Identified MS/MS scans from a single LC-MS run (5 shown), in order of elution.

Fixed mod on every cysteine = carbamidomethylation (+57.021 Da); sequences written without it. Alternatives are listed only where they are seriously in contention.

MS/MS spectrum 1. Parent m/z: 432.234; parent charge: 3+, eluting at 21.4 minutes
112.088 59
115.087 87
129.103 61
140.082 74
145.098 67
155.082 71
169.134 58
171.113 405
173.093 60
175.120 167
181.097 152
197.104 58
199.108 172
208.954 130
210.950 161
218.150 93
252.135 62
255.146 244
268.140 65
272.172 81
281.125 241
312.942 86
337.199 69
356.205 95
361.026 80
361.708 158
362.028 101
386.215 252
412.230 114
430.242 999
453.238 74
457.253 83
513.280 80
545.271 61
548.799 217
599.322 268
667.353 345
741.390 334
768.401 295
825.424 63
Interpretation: PTAAGRPVDASPR - 0.99
Modifications: none
What each peak is: 112.088: imm R-NH3; 145.098: int(TA-CO); 155.082: int(TA-H2O); 171.113: a2; 173.093: int(TA); 175.120: y1; 181.097: b2-H2O; 199.108: b2; 252.135: b3-H2O; 255.146: y2-NH3; 272.172: y2; 356.205: int(AAGR); 412.230: y4-H2O; 430.242: y4; 513.280: y10++; 545.271: y5; 548.799: y11++; 599.322: y12++; 741.390: y7

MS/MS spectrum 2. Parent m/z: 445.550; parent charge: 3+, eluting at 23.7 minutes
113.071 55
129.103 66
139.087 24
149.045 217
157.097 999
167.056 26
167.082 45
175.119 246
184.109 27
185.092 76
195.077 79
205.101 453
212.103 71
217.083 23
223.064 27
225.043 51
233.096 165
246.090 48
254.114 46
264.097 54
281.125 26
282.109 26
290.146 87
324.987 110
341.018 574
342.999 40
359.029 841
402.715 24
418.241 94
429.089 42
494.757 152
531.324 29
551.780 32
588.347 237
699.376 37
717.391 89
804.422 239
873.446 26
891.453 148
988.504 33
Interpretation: TMNPSSEGLKDR - 0.99
Modifications: none
What each peak is: 175.119: y1; 205.101: a2; 233.096: b2; 290.146: y2; 402.715: y7++; 418.241: y3; 494.757: y9++; 531.324: y4; 551.780: y10++; 588.347: y5; 699.376: y6-H2O; 717.391: y6; 804.422: y7; 873.446: y8-H2O; 891.453: y8; 988.504: y9

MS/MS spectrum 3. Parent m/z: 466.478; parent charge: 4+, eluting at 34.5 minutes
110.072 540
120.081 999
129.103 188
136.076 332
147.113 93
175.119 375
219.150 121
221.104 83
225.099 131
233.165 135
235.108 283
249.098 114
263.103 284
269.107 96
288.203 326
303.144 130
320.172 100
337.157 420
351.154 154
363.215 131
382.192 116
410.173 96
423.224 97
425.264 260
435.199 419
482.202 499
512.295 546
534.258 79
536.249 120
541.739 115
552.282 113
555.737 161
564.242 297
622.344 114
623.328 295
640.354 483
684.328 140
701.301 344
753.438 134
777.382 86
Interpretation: YRDEHFDFIQSHIR - 0.99
Modifications: none
What each peak is: 110.072: imm H; 120.081: imm F; 136.076: imm Y; 175.119: y1; 225.099: int(SH); 235.108: int(FD-CO); 263.103: int(FD); 288.203: y2; 303.144: b2-NH3; 320.172: b2; 351.154: b5++; 410.173: int(FDF); 425.264: y3; 435.199: b3; 482.202: b7++; 512.295: y4; 536.249: a4; 555.737: b8++; 564.242: b4; 622.344: y5-H2O; 623.328: y5-NH3; 640.354: y5; 701.301: b5; 753.438: y6

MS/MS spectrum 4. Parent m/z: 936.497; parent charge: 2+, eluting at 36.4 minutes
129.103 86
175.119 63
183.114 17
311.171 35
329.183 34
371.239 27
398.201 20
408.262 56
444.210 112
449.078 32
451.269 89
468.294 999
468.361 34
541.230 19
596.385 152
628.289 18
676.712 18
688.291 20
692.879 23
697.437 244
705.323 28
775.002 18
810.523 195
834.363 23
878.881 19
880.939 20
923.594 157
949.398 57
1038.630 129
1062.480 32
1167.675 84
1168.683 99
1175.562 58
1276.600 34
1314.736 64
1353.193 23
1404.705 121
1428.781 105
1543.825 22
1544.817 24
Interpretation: KAEDNFEDIITKPPVR - 0.99
Modifications: none
What each peak is: 175.119: y1; 183.114: b2-NH3; 311.171: b3-H2O; 329.183: b3; 371.239: y3; 444.210: b4; 451.269: y4-NH3; 468.294: y4; 541.230: b5-NH3; 596.385: y5; 688.291: b6-NH3; 697.437: y6; 705.323: b6; 810.523: y7; 834.363: b7; 923.594: y8; 949.398: b8; 1038.630: y9; 1062.480: b9; 1167.675: y10; 1168.683: y10 iso1; 1175.562: b10; 1276.600: b11; 1314.736: y11; 1404.705: b12; 1428.781: y12; 1543.825: y13; 1544.817: y13 iso1

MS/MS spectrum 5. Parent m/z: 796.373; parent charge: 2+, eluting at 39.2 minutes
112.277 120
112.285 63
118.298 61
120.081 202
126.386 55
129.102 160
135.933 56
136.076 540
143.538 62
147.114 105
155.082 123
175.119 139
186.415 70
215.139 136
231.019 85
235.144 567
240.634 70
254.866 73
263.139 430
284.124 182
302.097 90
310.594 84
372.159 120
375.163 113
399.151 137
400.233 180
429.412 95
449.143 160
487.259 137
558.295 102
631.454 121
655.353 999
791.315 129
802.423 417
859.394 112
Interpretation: YVEPGEDFPASPQR - 0.99
Modifications: none
What each peak is: 120.081: imm F; 136.076: imm Y; 155.082: int(PG); 175.119: y1; 235.144: a2; 263.139: b2; 284.124: int(EPG); 302.097: int(GED); 399.151: int(PGED); 400.233: y3; 487.259: y4; 558.295: y5; 655.353: y6; 802.423: y7

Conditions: Origin (species): Homo sapiens. Fragmentation was done with HCD.